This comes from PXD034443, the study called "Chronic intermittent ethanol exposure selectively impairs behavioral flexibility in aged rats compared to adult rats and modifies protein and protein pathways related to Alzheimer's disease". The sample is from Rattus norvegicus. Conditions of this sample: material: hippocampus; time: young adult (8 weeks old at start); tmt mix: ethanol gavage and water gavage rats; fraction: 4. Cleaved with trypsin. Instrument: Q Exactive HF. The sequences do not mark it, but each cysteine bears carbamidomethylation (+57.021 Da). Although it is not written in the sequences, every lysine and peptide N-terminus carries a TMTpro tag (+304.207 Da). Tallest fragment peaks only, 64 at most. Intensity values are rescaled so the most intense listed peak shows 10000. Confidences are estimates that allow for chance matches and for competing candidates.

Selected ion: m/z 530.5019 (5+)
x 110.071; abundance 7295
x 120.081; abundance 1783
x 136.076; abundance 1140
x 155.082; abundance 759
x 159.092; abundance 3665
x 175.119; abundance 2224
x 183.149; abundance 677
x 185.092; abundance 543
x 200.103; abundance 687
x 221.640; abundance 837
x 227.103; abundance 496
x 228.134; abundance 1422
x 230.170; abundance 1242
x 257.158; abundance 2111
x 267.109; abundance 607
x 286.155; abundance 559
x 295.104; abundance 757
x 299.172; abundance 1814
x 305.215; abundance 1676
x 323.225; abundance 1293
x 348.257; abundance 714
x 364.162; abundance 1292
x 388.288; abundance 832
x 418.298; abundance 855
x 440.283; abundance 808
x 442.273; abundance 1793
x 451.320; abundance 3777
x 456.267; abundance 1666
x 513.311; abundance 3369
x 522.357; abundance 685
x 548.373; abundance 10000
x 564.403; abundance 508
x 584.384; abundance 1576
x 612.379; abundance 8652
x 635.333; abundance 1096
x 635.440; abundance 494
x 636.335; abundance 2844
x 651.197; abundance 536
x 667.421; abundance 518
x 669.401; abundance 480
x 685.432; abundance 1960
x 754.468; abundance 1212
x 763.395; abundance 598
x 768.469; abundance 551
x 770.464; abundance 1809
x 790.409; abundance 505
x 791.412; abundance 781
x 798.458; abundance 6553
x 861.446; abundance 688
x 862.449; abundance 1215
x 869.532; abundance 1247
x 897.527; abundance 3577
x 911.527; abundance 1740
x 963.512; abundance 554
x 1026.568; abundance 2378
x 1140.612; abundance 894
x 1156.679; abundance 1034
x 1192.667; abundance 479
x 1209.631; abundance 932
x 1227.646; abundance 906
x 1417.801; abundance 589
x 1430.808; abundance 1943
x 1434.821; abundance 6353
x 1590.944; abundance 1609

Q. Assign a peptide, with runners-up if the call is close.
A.
- HAVWVENSIVQAVPEHPK (prob. 99%)

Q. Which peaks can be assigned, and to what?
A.
- 110.071: imm(H)
- 159.092: imm(W)
- 200.103: internal QA
- 221.640: b1++
- 227.103: internal PE
- 228.134: internal VQ
- 257.158: b2++
- 267.109: internal EH
- 286.155: internal VW
- 299.172: internal VQA
- 305.215: whole tag
- 364.162: internal PEH
- 442.273: b1
- 451.320: y1
- 456.267: y5++
- 513.311: b2
- 548.373: y2
- 584.384: a3
- 612.379: b3
- 667.421: y3-H2O
- 685.432: y3
- 770.464: a4
- 798.458: b4
- 869.532: a5
- 897.527: b5
- 911.527: y5
- 1026.568: b6
- 1140.612: b7
- 1192.667: y8-NH3
- 1209.631: b8-H2O
- 1227.646: b8

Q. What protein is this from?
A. TIAM Rac1 associated GEF 1 (Tiam1, A0ABK0LCY7), residues 511 to 528.